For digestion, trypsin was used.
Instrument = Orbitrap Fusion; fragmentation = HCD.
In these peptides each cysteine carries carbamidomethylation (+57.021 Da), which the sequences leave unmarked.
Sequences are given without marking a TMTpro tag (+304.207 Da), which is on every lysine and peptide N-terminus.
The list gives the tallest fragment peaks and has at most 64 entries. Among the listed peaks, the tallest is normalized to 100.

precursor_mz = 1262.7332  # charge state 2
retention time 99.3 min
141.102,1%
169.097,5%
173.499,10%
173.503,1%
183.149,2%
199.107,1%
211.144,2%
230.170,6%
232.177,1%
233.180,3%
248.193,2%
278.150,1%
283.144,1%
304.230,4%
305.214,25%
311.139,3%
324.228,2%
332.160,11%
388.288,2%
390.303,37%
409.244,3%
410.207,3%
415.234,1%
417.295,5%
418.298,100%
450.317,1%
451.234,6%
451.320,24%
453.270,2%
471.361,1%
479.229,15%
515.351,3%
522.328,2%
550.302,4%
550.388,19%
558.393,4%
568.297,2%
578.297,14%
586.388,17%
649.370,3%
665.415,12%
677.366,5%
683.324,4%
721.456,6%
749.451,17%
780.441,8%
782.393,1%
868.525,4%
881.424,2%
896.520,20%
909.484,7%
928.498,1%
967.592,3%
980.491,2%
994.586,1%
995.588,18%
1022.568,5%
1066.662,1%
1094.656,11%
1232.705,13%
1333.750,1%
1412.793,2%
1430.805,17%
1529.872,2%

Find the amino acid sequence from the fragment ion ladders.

Precursor neutral mass is 2523.452 Da (m/z 1262.7332, charge state 2+).

Stepping through the y ions from the C-terminus, beginning from water plus a proton (19.018):
y1 451.320: +432.302 = K(+304.21)
y2 550.388: +99.068 = V
y3 665.415: +115.027 = D
y4 780.441: +115.026 = D
y5 909.484: +129.043 = E
y6 1022.568: +113.084 = L/I
y8 1232.705: +210.137 = a mass that would fit L/I + P
y9 1333.750: +101.045 = T
y10 1430.805: +97.055 = P
y11 1529.872: +99.067 = V
Spacing between the final y ion and MH+: 994.59 = a gap that this step does not resolve

b ions in order from the N-terminus, measured from a proton (1.007):
b1 418.298: +417.291 = L/I with the terminal +304.21
b2 515.351: +97.053 = P
b3 586.388: +71.037 = A
b4 749.451: +163.063 = Y
b5 896.520: +147.069 = F
b6 995.588: +99.068 = V
b7 1094.656: +99.068 = V

Putting the steps together: LPAYFVVPT(210.137 Da)LEDDVK. This is not a full sequence. L is written for L/I.

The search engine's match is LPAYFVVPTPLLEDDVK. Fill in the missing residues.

Gap 210.137 -> PL (210.137)
Its calculated mass is 2523.449 Da, and the precursor gives 2523.452.

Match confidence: firm, 99%
Fragment ions: internal PA-CO at 141.102 | internal PA at 169.097 | internal PL-CO at 183.149 | internal PT at 199.107 | internal PL at 211.144 | internal YF-CO at 283.144 | cleaved tag at 305.214 | internal YF at 311.139 | internal PLL at 324.228 | internal PAY at 332.160 | a1 at 390.303 | internal PTPL at 409.244 | internal YFV at 410.207 | b1 at 418.298 | y1 at 451.320 | internal PLLE at 453.270 | internal PAYF at 479.229 | b2 at 515.351 | internal PTPLL at 522.328 | y2 at 550.388 | a3 at 558.393 | internal PLLED at 568.297 | internal PAYFV at 578.297 | b3 at 586.388 | y3 at 665.415 | internal PAYFVV at 677.366 | internal PLLEDD at 683.324 | a4 at 721.456 | b4 at 749.451 | y4 at 780.441 | a5 at 868.525 | b5 at 896.520 | y5 at 909.484 | a6 at 967.592 | b6 at 995.588 | y6 at 1022.568 | a7 at 1066.662 | b7 at 1094.656 | y8 at 1232.705 | y9 at 1333.750 | y10-H2O at 1412.793 | y10 at 1430.805 | y11 at 1529.872